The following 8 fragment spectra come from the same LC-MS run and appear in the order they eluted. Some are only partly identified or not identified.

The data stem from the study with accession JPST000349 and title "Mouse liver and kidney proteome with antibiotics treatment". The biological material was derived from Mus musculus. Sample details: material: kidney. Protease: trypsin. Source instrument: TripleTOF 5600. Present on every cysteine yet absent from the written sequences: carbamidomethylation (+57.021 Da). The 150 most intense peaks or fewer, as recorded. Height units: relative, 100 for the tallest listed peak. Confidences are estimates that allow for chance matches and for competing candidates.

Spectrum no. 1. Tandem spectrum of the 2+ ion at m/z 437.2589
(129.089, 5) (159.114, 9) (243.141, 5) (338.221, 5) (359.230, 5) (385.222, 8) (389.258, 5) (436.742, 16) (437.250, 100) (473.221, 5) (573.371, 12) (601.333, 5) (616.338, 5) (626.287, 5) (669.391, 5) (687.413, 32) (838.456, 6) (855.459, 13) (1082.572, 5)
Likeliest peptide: SVNALNKK
Chance of being right: 0.65
Neutral mass: 872.503 Da
Fragment ions:
* 159.114 = a2
* 389.258 = y3
* 573.371 = y5
* 687.413 = y6

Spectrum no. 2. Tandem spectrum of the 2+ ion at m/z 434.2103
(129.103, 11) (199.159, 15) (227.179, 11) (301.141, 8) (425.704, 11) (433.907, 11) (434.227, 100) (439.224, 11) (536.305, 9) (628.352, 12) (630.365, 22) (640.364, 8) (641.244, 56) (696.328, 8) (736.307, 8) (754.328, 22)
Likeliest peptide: ILSSCCK
Chance of being right: 0.45
Other possibilities: LLSSCCK, probability 0.05
Neutral mass: 866.406 Da
Fragment ions for the leading candidate:
* 129.103 = y1-H2O
* 227.179 = b2
* 641.244 = y5
* 736.307 = y6-H2O
* 754.328 = y6

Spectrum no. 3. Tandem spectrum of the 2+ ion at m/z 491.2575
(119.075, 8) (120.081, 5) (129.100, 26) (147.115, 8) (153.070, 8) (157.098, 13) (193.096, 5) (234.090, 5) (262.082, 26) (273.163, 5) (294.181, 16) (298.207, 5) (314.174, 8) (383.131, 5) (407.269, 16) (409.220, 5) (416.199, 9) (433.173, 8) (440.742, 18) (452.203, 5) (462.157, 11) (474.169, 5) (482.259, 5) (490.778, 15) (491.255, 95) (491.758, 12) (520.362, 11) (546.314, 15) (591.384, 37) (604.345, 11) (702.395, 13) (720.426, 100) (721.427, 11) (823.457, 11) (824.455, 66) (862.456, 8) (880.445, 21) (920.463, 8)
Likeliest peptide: TCEALLFK
Chance of being right: 0.99
Modifications: only the fixed ones; Share of listed intensity explained: 60%; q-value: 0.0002; Neutral mass: 980.500 Da
Fragment ions:
* 120.081 = imm F
* 147.115 = y1
* 234.090 = a2
* 262.082 = b2
* 294.181 = y2
* 407.269 = y3
* 440.742 = y7^2+
* 462.157 = b4
* 482.259 = parent-H2O^2+
* 491.255 = parent^2+
* 491.758 = parent^2+ 13C
* 591.384 = y5
* 720.426 = y6
* 721.427 = y6 13C
* 862.456 = y7-H2O
* 880.445 = y7

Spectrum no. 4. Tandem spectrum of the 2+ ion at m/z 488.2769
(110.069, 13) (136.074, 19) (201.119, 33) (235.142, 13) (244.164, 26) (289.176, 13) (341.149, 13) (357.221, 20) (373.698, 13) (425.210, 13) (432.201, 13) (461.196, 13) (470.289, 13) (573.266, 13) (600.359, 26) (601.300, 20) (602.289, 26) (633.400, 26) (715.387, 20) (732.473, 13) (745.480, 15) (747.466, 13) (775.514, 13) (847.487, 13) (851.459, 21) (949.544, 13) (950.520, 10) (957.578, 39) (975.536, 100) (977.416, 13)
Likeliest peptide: QDVYLLPK
Chance of being right: 0.75
Neutral mass: 974.539 Da
Fragment ions:
* 136.074 = imm Y
* 244.164 = y2
* 601.300 = b5-H2O
* 602.289 = b5-NH3
* 633.400 = y5
* 732.473 = y6
* 847.487 = y7

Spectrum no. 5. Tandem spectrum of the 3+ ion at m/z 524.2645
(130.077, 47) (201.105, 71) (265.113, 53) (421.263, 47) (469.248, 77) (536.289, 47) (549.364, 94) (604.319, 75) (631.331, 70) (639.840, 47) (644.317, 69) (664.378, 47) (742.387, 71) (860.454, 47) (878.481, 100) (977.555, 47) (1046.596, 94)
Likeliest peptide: EYATEVDVDFVRK
Chance of being right: 0.90
Modifications: none; Share of listed intensity explained: 44%; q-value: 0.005; Neutral mass: 1569.772 Da
Fragment ions:
* 265.113 = a2
* 604.319 = y10^2+
* 631.331 = y11-NH3^2+
* 639.840 = y11^2+
* 664.378 = y5
* 860.454 = y7-H2O
* 878.481 = y7
* 977.555 = y8

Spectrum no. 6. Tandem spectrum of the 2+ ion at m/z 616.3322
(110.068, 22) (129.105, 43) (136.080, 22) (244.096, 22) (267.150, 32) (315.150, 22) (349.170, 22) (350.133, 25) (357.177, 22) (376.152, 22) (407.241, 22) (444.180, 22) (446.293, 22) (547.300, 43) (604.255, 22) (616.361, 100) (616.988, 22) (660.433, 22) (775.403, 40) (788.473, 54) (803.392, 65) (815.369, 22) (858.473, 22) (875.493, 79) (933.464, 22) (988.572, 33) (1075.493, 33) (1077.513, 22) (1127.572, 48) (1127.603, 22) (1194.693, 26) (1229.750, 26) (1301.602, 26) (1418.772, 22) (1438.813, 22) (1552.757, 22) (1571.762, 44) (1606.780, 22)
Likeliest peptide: NELSGALTGLTR
Chance of being right: 0.55
Neutral mass: 1230.650 Da
Fragment ions:
* 244.096 = b2
* 357.177 = b3
* 788.473 = y8
* 858.473 = y9-NH3
* 875.493 = y9
* 988.572 = y10

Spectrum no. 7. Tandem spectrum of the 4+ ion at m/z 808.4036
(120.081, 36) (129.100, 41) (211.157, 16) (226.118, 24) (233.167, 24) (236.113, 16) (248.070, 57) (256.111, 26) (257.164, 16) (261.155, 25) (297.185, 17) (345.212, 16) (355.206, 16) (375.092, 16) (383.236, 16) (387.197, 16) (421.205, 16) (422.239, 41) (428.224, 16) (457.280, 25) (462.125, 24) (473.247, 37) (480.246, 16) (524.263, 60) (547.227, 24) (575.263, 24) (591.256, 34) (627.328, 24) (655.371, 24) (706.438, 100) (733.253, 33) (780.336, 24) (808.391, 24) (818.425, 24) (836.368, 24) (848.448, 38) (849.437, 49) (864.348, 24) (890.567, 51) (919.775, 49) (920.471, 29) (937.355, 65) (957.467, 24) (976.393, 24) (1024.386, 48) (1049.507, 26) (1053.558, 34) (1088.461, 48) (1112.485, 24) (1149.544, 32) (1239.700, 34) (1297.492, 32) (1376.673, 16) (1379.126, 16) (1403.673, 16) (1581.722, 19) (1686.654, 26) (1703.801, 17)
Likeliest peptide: no peptide assigned
Neutral mass: 3229.585 Da

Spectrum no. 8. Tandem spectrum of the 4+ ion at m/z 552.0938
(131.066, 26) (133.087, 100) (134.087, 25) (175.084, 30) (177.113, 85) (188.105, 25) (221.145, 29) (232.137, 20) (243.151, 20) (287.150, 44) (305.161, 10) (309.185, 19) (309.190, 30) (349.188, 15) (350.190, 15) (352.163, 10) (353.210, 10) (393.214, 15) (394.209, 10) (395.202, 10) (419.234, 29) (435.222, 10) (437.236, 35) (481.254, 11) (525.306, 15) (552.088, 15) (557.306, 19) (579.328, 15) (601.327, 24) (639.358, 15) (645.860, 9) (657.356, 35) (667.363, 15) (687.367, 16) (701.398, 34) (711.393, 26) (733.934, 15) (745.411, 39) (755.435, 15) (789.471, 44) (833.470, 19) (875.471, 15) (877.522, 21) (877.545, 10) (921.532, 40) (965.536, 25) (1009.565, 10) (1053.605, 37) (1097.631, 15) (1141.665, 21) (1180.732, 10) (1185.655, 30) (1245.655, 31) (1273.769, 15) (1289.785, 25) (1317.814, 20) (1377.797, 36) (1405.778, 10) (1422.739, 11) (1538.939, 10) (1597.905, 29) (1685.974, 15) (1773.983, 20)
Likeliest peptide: unassigned
Neutral mass: 2204.346 Da